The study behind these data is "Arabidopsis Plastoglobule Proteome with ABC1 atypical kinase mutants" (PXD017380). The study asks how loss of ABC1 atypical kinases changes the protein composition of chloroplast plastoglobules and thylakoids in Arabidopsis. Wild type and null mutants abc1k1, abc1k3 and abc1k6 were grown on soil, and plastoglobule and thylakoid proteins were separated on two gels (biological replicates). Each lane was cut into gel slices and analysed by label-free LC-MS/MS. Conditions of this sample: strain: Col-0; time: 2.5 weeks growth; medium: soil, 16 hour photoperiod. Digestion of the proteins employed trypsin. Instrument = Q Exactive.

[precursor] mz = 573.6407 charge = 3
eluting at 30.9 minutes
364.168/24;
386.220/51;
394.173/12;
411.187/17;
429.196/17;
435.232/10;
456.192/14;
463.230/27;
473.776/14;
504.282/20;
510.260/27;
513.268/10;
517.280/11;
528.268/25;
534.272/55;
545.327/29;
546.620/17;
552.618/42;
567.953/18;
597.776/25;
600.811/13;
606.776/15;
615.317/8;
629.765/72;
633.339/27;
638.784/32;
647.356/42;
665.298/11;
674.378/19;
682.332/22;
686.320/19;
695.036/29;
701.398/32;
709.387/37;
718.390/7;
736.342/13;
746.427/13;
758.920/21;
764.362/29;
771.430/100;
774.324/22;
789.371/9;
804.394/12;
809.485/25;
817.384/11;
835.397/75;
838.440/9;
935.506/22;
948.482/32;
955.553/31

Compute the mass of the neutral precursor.
The calculation (m/z − 1.00728) × 3 returns 1717.900 Da.

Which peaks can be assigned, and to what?
545.327 is y5; 674.378 is y6; 771.430 is y7; 386.220 is y7++; 955.553 is y9; 709.387 is y13++; 758.920 is y14++; 665.298 is b6; 764.362 is b7; 835.397 is b8; 948.482 is b9; 817.384 is b8-H2O; 463.230 is int(VPEH); 528.268 is int(PETTV); 534.272 is int(PEHVA); 647.356 is int(PEHVAI)

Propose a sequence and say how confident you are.
* SDVPEHVAIPETTVPK | very strong